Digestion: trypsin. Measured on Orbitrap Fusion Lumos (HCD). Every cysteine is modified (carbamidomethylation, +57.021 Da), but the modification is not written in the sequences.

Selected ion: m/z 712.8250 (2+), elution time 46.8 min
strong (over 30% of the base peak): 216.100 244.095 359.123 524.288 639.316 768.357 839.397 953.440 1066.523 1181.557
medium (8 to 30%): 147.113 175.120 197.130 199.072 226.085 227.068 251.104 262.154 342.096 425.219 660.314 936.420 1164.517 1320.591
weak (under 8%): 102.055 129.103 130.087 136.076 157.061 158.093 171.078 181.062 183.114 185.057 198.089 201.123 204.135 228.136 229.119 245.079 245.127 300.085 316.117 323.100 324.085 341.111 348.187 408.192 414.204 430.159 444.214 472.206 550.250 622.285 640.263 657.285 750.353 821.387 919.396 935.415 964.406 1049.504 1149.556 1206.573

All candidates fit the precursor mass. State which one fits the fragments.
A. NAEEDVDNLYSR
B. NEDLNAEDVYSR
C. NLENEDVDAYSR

NEDLNAEDVYSR, choice B. The b and y ions that match come to 3 for A, 14 for B and 4 for C.

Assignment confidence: very strong
Assigned peaks: 102.055: E immonium; 136.076: Y immonium; 158.093: y1-NH3; 175.120: y1; 201.123: DL-CO internal; 216.100: a2; 226.085: b2-H2O; 227.068: b2-NH3; 228.136: LN internal; 229.119: DL internal; 244.095: b2; 245.079: ED internal; 245.127: y2-NH3; 251.104: YS internal; 262.154: y2; 316.117: AED internal; 341.111: b3-H2O; 342.096: b3-NH3; 359.123: b3; 408.192: y3-NH3; 414.204: DLNA internal; 425.219: y3; 430.159: NAED internal; 444.214: a4; 472.206: b4; 524.288: y4; 622.285: y5-NH3; 639.316: y5; 640.263: b6-NH3; 657.285: b6; 750.353: y6-H2O; 768.357: y6; 821.387: y7-H2O; 839.397: y7; 936.420: y8-NH3; 953.440: y8; 1049.504: y9-NH3; 1066.523: y9; 1164.517: y10-NH3; 1181.557: y10